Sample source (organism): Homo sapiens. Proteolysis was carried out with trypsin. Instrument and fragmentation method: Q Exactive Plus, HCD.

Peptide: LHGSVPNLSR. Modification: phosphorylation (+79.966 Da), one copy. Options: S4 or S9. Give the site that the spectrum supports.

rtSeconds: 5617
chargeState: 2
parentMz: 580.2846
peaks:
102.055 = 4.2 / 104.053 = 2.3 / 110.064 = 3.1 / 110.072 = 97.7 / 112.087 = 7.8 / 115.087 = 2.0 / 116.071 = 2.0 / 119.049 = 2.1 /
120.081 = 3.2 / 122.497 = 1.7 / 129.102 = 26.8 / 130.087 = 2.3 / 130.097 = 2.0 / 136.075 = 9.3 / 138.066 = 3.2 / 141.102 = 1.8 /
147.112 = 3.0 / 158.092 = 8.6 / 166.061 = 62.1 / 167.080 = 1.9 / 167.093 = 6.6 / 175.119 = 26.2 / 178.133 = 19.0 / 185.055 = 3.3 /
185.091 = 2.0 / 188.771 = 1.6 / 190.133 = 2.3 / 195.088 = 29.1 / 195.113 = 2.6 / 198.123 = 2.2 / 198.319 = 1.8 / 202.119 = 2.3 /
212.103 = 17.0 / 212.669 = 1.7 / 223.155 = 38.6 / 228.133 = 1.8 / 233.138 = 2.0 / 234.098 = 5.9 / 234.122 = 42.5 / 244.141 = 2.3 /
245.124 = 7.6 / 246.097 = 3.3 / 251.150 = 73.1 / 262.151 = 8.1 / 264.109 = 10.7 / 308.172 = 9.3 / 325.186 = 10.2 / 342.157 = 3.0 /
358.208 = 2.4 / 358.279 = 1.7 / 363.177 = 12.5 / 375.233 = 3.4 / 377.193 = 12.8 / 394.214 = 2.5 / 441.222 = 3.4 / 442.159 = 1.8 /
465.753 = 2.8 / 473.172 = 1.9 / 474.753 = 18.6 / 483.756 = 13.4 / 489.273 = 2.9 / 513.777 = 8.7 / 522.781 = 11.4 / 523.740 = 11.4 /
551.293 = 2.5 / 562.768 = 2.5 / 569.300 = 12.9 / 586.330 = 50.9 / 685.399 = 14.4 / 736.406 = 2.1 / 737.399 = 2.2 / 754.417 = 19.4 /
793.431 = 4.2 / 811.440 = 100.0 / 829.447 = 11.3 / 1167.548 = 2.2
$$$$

The ion evidence from y2 at 262.151, y5 at 586.330 and y6 at 685.399 matches a modified S4 and not a modification on S9. The site is S4, that is, LHGS[Phospho]VPNLSR.

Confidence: secure, 99%
Assignments: 110.072 = immonium H, 112.087 = immonium R-NH3, 158.092 = y1-NH3, 167.093 = internal HG-CO, 175.119 = y1, 195.088 = internal HG, 212.103 = internal PN, 223.155 = a2, 228.133 = internal NL, 233.138 = b2-H2O, 244.141 = y2-H2O, 245.124 = y2-NH3, 251.150 = b2, 262.151 = y2, 308.172 = b3, 325.186 = internal PNL, 358.208 = y3-NH3, 375.233 = y3, 377.193 = b4-H3PO4, 474.753 = y9-H3PO4 2+, 489.273 = y4, 523.740 = y9 2+, 569.300 = y5-NH3, 586.330 = y5, 685.399 = y6, 754.417 = y7-H3PO4, 811.440 = y8-H3PO4